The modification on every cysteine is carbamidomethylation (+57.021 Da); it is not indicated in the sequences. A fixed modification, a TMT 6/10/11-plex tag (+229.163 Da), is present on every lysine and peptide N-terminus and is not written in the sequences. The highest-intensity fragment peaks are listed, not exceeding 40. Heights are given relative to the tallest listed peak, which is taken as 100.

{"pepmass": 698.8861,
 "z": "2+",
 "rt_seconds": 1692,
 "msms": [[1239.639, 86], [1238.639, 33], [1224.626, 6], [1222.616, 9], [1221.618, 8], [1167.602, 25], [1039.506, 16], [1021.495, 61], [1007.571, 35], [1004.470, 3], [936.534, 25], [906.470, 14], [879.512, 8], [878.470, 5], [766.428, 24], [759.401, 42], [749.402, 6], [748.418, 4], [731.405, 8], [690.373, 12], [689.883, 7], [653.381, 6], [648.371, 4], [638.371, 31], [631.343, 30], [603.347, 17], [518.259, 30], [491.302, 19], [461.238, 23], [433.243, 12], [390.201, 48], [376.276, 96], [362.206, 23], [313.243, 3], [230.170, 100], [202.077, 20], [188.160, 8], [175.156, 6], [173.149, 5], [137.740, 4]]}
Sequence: CAGLQFDK [99%]
Share of listed intensity explained: 74%
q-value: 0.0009
Order not shown by the fragments: none
Identified fragments: y1 +K at 376.276; y2 +D at 491.302; y3 +F at 638.371; y4 +Q at 766.428; y5 +L at 879.512; y6 +G at 936.534; y7 +A at 1007.571; b1 +C at 390.201; b2 +A at 461.238; b3 +G at 518.259; b4 +L at 631.343; b5 +Q at 759.401; b6 +F at 906.470; b7 +D at 1021.495; y4-H2O at 748.418; y4-NH3 at 749.402; b7-NH3 at 1004.470; a1 at 362.206; a2 at 433.243; a4 at 603.347; a5 at 731.405; a6 at 878.470; precursor-H2O++ at 689.883; precursor-NH3++ at 690.373; whole tag at 230.170

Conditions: Origin (species): Chryseobacterium sp. P567. Recorded for this sample: strain: WX1; material: cells; time: 24 h; medium: doxycycline degradation medium. The enzyme used for digestion was trypsin. Tandem mass spectra were obtained on Orbitrap Exploris 480 by means of HCD fragmentation.